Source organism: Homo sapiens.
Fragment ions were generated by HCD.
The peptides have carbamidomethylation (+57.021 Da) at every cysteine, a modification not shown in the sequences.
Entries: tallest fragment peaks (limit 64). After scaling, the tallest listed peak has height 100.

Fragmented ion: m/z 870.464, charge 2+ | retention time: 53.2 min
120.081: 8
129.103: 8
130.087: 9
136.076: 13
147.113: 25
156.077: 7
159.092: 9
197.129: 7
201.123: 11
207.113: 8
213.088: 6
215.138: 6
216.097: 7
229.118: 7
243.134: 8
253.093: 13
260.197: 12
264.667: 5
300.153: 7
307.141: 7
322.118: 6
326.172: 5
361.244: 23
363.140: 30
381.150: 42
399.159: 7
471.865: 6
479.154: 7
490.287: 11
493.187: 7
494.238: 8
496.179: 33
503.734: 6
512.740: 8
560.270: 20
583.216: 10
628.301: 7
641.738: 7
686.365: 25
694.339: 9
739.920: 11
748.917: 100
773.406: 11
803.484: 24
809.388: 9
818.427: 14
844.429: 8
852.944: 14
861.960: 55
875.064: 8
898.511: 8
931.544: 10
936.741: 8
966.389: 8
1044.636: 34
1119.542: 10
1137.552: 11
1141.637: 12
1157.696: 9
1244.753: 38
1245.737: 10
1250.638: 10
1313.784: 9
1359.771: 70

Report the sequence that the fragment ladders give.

The neutral mass of the precursor (m/z 870.464, 2+) is 1738.913 Da.

With water plus a proton (19.018) as the starting point, the y ladder from the C-terminus reads:
y1 147.113: +128.095 = K
y2 260.197: +113.084 = L/I
y3 361.244: +101.047 = T
y4 490.287: +129.043 = E
y? 803.484: +313.197 = a gap (residues unknown)
y? 931.544: +128.060 = Q
y? 1044.636: +113.092 = L/I
y? 1244.753: +200.117 = possibly L/I + S, or T + V
y? 1359.771: +115.018 = tentatively D
Gap from the last y ion to MH+: 380.15 = a gap (residues unknown)

The b series goes from the N-terminus, and its starting value is a proton (1.007):
b? 381.150: +380.143 = a gap (residues unknown)
b? 496.179: +115.029 = tentatively D
b? 583.216: +87.037 = S
b? 809.388: +226.172 = tentatively L/I + L/I
b? 1137.552: +328.164 = a gap (residues unknown)
b? 1250.638: +113.086 = L/I

Joining the ladders at b 583.216 and y 1044.636: 113.08 = L/I
Joining the ladders at b 1137.552 and y 803.484: 200.11 = possibly L/I + S, or T + V

Partial sequence: [380.143 Da][115.029 Da]SLLQ[200.11 Da]LETLK. Read L as L or I.

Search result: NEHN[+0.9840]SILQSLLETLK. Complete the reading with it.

- NEH: calculated 380.144, observed 380.143
- N[+0.9840]: calculated 115.027, observed 115.029
- SL: calculated 200.116, observed 200.11
Total: 1738.910 Da calculated, 1738.913 Da from the precursor.

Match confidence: 99%
Peak labels: {"129.10": "y1-H2O", "130.09": "y1-NH3", "147.11": "y1", "197.13": "internal TL-H2O", "201.12": "internal SI", "215.14": "internal TL", "216.10": "a2", "243.13": "internal LE", "253.09": "internal HN[+0.9840]", "260.20": "y2", "361.24": "y3", "363.14": "b3-H2O", "381.15": "b3", "479.15": "b4-NH3", "490.29": "y4", "496.18": "b4", "503.73": "b9-H2O++", "512.74": "b9++", "560.27": "b10-H2O++", "583.22": "b5", "739.92": "y13-H2O++", "748.92": "y13++", "803.48": "y7", "809.39": "b7", "861.96": "p-NH3++", "931.54": "y8", "1044.64": "y9", "1119.54": "b10-H2O", "1137.55": "b10", "1157.70": "y10", "1244.75": "y11", "1250.64": "b11", "1359.77": "y12"}